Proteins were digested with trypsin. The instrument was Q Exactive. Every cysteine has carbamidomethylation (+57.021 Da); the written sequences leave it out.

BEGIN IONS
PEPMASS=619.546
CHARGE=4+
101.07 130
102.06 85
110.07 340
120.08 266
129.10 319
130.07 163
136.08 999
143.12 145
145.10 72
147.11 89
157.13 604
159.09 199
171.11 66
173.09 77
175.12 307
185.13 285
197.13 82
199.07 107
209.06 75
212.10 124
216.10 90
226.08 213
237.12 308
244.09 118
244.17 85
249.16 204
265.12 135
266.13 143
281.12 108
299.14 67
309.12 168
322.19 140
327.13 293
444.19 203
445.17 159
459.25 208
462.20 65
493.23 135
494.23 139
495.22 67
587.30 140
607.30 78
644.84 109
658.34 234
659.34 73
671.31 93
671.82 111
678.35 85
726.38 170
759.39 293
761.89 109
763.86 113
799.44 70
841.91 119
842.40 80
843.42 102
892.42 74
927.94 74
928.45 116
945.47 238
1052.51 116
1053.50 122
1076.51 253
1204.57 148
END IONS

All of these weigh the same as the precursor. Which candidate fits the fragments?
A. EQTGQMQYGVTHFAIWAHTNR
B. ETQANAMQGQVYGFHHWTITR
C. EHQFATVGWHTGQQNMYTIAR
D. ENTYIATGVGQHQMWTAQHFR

D fits best.

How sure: confident, 99%
Marked peaks:
175.12	y1
322.19	y2
459.25	y3
587.30	y4
658.34	y5
759.39	y6
945.47	y7
1076.51	y8
1204.57	y9
671.31	y10²⁺
763.86	y12²⁺
841.91	y14²⁺
892.42	y15²⁺
927.94	y16²⁺
244.09	b2
928.45	y7-NH3
226.08	b2-H2O
327.13	b3-H2O
102.06	a1
216.10	a2
145.10	AT-CO internal
157.13	IA-CO internal
173.09	AT internal
185.13	IA internal
237.12	TY-CO internal
265.12	TY internal
266.13	QH internal
101.07	imm(Q)
110.07	imm(H)
120.08	imm(F)
136.08	imm(Y)
159.09	imm(W)
671.82	y10²⁺ isotope